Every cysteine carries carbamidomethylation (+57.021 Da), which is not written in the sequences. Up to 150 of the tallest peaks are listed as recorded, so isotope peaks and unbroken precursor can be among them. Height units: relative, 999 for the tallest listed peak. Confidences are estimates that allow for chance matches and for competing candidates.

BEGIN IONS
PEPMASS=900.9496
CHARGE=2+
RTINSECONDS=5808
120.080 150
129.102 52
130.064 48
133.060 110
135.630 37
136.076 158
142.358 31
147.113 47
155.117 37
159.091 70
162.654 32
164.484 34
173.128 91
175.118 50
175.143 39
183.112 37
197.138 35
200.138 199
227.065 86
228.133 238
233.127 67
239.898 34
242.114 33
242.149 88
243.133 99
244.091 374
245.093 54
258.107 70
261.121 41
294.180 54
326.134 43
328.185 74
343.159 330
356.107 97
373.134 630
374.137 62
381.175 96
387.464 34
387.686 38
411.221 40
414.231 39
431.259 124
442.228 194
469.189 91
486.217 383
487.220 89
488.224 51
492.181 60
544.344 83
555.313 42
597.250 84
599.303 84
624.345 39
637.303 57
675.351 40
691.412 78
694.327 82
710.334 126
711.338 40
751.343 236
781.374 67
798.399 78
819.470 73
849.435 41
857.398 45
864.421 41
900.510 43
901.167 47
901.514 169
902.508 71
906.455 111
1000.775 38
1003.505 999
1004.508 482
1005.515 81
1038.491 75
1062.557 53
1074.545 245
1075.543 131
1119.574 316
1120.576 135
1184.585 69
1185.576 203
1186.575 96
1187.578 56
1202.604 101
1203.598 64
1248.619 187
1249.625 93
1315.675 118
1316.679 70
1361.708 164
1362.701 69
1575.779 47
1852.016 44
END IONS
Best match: DQELIQAPGPESELFK
Confidence: 0.99
Could also be: none found
Molecular formula: C80H125N19O28
Calculated mass: 1799.8941 Da
Matched intensity: 55%
Species: Mus musculus
Neutral mass: 1799.885 Da
Residues the ladder does not order: D1-Q2, P10-L14
Peak labels: [(120.080, "imm. F"), (129.102, "y1-18"), (147.113, "y1"), (227.065, "b2-17"), (242.149, "int(IQ)"), (243.133, "int(EL)"), (244.091, "b2"), (245.093, "b2 isotope"), (258.107, "int(QE)"), (294.180, "y2"), (356.107, "b3-17"), (373.134, "b3"), (374.137, "b3 isotope"), (381.175, "int(PGPE)"), (469.189, "b4-17"), (486.217, "b4"), (487.220, "b4 isotope"), (488.224, "b4 2nd isotope"), (597.250, "int(PGPESE)"), (599.303, "b5"), (710.334, "b6-17"), (711.338, "b6-17 isotope"), (781.374, "b7-17"), (798.399, "b7"), (849.435, "y7"), (906.455, "y8"), (1003.505, "y9"), (1004.508, "y9 isotope"), (1005.515, "y9 2nd isotope"), (1074.545, "y10"), (1075.543, "y10 isotope"), (1184.585, "y11-18"), (1185.576, "y11-17"), (1186.575, "y11-17 isotope"), (1187.578, "y11-17 2nd isotope"), (1202.604, "y11"), (1203.598, "y11 isotope"), (1315.675, "y12"), (1316.679, "y12 isotope")]

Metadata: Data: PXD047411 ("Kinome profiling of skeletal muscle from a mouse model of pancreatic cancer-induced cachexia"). Organism(s): Mus musculus. Sample conditions: strain: C57BL/6J; material: quadriceps muscle; extract: multiplexed kinase inhibitor bead enrichment. Cleaved with trypsin. Fragment spectra were generated by HCD and measured on Q Exactive HF.